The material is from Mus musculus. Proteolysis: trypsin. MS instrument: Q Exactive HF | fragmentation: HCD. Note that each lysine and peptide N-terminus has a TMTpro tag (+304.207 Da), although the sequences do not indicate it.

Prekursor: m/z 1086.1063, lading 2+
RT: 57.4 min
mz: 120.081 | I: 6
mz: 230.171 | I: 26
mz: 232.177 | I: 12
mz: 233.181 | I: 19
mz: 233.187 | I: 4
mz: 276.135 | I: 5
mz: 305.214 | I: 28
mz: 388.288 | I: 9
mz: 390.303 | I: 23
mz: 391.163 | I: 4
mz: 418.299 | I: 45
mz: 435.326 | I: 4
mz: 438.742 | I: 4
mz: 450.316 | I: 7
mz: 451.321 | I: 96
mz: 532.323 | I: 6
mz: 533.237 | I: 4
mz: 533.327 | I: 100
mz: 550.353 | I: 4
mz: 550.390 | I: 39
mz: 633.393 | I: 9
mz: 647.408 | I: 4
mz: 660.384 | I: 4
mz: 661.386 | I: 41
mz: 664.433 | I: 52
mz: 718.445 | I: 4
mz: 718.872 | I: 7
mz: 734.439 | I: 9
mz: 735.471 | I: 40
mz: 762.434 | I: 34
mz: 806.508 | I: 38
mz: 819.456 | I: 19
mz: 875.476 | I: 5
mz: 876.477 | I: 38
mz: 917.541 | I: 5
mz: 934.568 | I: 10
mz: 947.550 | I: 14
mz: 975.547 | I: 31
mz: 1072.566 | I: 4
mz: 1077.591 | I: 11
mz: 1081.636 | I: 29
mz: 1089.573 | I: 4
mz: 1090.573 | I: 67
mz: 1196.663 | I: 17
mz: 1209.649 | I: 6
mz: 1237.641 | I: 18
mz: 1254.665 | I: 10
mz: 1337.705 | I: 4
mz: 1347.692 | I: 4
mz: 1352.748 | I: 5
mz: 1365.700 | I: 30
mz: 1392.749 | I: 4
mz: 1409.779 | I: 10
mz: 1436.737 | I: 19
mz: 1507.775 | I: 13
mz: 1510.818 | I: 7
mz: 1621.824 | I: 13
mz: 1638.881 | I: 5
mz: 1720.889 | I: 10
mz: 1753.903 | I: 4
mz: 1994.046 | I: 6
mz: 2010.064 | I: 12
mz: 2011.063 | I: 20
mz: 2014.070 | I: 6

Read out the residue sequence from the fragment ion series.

Precursor m/z = 1086.1063, charge = 2+, neutral mass = 2170.198 Da.

Starting from water plus a proton (19.018), the y series reads from the C-terminus:
y1 451.321: +432.303 = K(+304.21)
y2 550.390: +99.069 = V
y3 664.433: +114.043 = N
y4 735.471: +71.038 = A
y5 806.508: +71.037 = A
y6 934.568: +128.060 = Q
y7 1081.636: +147.068 = F
y8 1196.663: +115.027 = D
y? 1352.748: +156.085 = a gap (could be R, or G + V, in either order)
y? 1409.779: +57.031 = G
y? 1510.818: +101.039 = T
y? 1638.881: +128.063 = Q
y? 1753.903: +115.022 = D
Mass difference, last y ion to MH+: 417.30 = L/I with the terminal +304.21

From a start of one proton (1.007), the b ions read from the N-terminal end:
b1 418.299: +417.292 = L/I with the terminal +304.21
b2 533.327: +115.028 = D
b3 661.386: +128.059 = Q
b4 762.434: +101.048 = T
b5 819.456: +57.022 = G
b6 876.477: +57.021 = G
b7 975.547: +99.070 = V
b8 1090.573: +115.026 = D
b9 1237.641: +147.068 = F
b10 1365.700: +128.059 = Q
b11 1436.737: +71.037 = A
b12 1507.775: +71.038 = A
b13 1621.824: +114.049 = N
b14 1720.889: +99.065 = V
End of the b ladder to MH+ - H2O: 432.31 = K(+304.21)

Match = LDQTGGVDFQAANVK, mass (calc.) = 2170.188 Da. Note that the steps do not separate L from I.

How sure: 99%
Annotation: 120.081: imm(F) | 276.135: internal-FQ | 305.214: cleaved tag | 390.303: a1+ | 391.163: internal-DFQ | 418.299: b1+ | 451.321: y1+ | 533.327: b2+ | 550.390: y2+ | 633.393: a3+ | 647.408: y3-NH3+ | 661.386: b3+ | 664.433: y3+ | 718.445: y4-NH3+ | 734.439: a4+ | 735.471: y4+ | 762.434: b4+ | 806.508: y5+ | 819.456: b5+ | 876.477: b6+ | 917.541: y6-NH3+ | 934.568: y6+ | 947.550: a7+ | 975.547: b7+ | 1072.566: b8-H2O+ | 1077.591: precursor-NH3++ | 1081.636: y7+ | 1090.573: b8+ | 1196.663: y8+ | 1209.649: a9+ | 1237.641: b9+ | 1337.705: a10+ | 1347.692: b10-H2O+ | 1352.748: y10+ | 1365.700: b10+ | 1392.749: y11-NH3+ | 1409.779: y11+ | 1436.737: b11+ | 1507.775: b12+ | 1510.818: y12+ | 1621.824: b13+ | 1638.881: y13+ | 1720.889: b14+ | 1753.903: y14+